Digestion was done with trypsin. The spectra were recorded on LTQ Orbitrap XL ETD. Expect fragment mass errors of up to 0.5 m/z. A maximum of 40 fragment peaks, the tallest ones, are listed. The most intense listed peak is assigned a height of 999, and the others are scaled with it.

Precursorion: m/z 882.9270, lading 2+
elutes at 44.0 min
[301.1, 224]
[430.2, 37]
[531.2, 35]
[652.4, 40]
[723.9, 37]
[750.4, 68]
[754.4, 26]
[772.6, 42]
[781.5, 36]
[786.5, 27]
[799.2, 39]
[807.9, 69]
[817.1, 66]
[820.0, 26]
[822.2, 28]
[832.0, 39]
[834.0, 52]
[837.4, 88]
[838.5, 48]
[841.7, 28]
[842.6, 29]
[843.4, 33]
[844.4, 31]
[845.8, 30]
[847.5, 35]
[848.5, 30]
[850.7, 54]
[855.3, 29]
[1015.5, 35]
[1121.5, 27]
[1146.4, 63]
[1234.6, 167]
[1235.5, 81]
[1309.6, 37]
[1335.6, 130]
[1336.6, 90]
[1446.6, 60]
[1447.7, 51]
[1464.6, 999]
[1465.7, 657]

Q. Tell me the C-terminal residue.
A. N (asparagine).

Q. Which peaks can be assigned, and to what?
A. y3 = 301.1, y4 = 430.2, y5 = 531.2, y9 = 1015.5, y10 = 1146.4, y11 = 1309.6, b6 = 750.4, b9 = 1121.5, b10 = 1234.6, b11 = 1335.6, b12 = 1464.6, y7-H2O = 754.4, b12-H2O = 1446.6, b10 13C = 1235.5, b11 13C = 1336.6, b12 13C = 1465.7

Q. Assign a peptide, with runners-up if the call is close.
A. VVEQYMENKITEPAN
Estimated probability: 0.99